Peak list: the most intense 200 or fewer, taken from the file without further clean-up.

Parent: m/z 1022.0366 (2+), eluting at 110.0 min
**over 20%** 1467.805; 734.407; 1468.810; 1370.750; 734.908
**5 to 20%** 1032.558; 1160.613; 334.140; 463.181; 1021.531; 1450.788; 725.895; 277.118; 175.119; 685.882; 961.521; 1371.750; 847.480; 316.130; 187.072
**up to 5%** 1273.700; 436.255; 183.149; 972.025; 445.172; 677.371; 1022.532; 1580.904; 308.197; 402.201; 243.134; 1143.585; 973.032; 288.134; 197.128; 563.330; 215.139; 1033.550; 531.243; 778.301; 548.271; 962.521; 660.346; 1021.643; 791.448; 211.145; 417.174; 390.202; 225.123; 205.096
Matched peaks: [(175.119, "y1+"), (183.149, "int LP-CO"), (187.072, "b2+"), (205.096, "int GF"), (211.145, "int LP"), (215.139, "int EL-CO"), (225.123, "int EL-H2O"), (243.134, "int EL"), (277.118, "int FE"), (308.197, "int LPP"), (316.130, "b3-H2O+"), (334.140, "b3+"), (390.202, "int FEL"), (436.255, "int PPLQ"), (445.172, "b4-H2O+"), (463.181, "b4+"), (563.330, "y4+"), (660.346, "y5-NH3+"), (677.371, "y5+"), (685.882, "y12++"), (725.895, "y13-NH3++"), (734.407, "y13++"), (734.908, "y13++ M+1"), (847.480, "y7+"), (961.521, "y8+"), (962.521, "y8+ M+1"), (1032.558, "y9+"), (1143.585, "y10-NH3+"), (1160.613, "y10+"), (1273.700, "y11+"), (1370.750, "y12+"), (1371.750, "y12+ M+1"), (1450.788, "y13-NH3+"), (1467.805, "y13+"), (1468.810, "y13+ M+1"), (1580.904, "y14+")]
Peptide call: EGFELPPLQANGLNFLQR
How sure: 0.99
PTMs: none
Calculated monoisotopic mass: 2042.0585 Da
Precursor mass error: +0.1 ppm
Cleavages seen: 13 of 17
Protein: Lipoxygenase (KK1_043046, A0A151R074)
Position in protein: 358-375
Neutral mass: 2042.059 Da

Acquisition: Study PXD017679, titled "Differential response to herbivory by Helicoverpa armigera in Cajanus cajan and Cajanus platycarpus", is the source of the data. The biological source of the sample is Cajanus cajan. Conditions of this sample: material: leaf. The protease here was trypsin. Data acquired on Q Exactive HF.